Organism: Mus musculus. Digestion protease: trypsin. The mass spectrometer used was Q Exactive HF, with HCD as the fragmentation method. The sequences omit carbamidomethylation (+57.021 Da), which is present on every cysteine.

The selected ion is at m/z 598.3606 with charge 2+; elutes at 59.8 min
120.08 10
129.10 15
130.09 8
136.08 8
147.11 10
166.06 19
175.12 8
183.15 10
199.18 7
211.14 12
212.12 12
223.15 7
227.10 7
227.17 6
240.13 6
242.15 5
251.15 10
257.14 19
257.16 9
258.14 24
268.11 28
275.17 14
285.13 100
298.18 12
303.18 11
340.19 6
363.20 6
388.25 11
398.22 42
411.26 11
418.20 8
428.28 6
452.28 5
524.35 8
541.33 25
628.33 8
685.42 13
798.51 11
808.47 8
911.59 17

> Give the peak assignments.
- y1 +K, 147.11
- y2 +Q, 275.17
- y3 +I, 388.25
- y6 +SPL, 685.42
- y7 +I, 798.51
- y8 +L, 911.59
- b2 +FH, 285.13
- b3 +L, 398.22
- b7, 808.47
- y1-H2O, 129.10
- y1-NH3, 130.09
- y2-H2O, 257.16
- y2-NH3, 258.14
- a2, 257.14
- internal-PL-CO, 183.15
- internal-LI-CO, 199.18
- internal-PL, 211.14
- internal-HL-CO, 223.15
- internal-LI, 227.17
- internal-IQ, 242.15
- internal-HL, 251.15
- internal-ISP, 298.18
- internal-LISP, 411.26
- internal-PLIQ, 452.28
- immonium F, 120.08

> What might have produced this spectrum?
- FHLISPLIQK | confident

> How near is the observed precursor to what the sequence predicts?
Theory gives m/z 598.3635; the error is then -4.9 ppm.

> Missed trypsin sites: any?
Zero.

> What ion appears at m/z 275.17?
The signal at m/z 275.17 is annotated y2: the last 2 residues (QK), charge 1+.

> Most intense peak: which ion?
m/z 285.13 is due to b2, that is, the first 2 residues (FH), charge 1+.